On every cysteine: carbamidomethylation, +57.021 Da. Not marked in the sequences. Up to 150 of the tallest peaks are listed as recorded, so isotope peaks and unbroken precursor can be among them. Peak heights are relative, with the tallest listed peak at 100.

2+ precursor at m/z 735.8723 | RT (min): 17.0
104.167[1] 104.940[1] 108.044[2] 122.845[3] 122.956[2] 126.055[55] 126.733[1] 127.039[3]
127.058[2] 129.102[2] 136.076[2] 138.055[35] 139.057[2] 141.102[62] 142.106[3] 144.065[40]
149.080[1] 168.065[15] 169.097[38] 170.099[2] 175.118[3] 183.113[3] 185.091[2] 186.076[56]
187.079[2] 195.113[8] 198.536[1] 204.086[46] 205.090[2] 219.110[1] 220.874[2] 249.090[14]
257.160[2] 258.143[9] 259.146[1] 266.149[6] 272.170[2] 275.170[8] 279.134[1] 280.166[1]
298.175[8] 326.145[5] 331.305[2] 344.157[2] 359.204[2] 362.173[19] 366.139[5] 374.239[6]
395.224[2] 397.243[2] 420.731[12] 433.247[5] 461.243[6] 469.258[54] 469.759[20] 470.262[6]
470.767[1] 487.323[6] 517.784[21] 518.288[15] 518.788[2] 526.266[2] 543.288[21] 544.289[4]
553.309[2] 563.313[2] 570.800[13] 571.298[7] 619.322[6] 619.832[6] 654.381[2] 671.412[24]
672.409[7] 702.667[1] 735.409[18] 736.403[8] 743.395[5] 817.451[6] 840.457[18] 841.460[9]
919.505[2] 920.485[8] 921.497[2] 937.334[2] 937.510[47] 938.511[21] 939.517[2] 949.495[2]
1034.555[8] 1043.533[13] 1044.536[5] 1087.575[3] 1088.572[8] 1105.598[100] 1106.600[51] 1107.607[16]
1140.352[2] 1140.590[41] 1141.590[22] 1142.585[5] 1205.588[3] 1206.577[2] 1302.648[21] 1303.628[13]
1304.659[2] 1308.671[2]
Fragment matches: 175.12: y_1, 359.20: y_3, 543.29: y_5, 743.40: y_7, 840.46: y_8, 420.73: y_8 2+, 937.51: y_9, 469.26: y_9 2+, 1034.56: y_10, 517.78: y_10 2+, 169.10: b_2, 266.15: b_3, 563.31: b_6, 526.27: y_5-NH3, 919.51: y_9-H2O, 920.49: y_9-NH3, 141.10: a_2, 138.06: ox HexNAc fragment, 144.07: ox HexNAc fragment, 168.07: ox HexNAc-2H2O, 186.08: ox HexNAc-H2O, 204.09: ox HexNAc, 366.14: ox HexHexNAc, 1105.60: Y0, 1308.67: Y1, 185.09: int. PS, 195.11: int. PP, 280.17: int. PSL-H2O, 298.18: int. PSL, 139.06: ox HexNAc fragment M+1, 142.11: a_2 M+1, 170.10: b_2 M+1, 187.08: ox HexNAc-H2O M+1, 205.09: ox HexNAc M+1, 469.76: y_9 2+ M+1, 470.26: y_9 2+ M+2, 470.77: y_9 2+ M+3, 518.29: y_10 2+ M+1, 518.79: y_10 2+ M+2, 544.29: y_5 M+1, 841.46: y_8 M+1, 921.50: y_9-NH3 M+1, 938.51: y_9 M+1, 939.52: y_9 M+2, 1106.60: Y0 M+1, 1107.61: Y0 M+2
Potential peptides: {"APPPSLPSPSR with O-linked sugar of composition HexNAc1Hex1 (+365.132 Da); the site is not settled": 0.90}
Precursor neutral mass: 1469.730 Da

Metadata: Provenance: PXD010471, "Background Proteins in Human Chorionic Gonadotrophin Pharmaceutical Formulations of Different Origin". The sample comes from Homo sapiens. Proteins were proteolysed with trypsin. Run on Q Exactive, fragmented with HCD.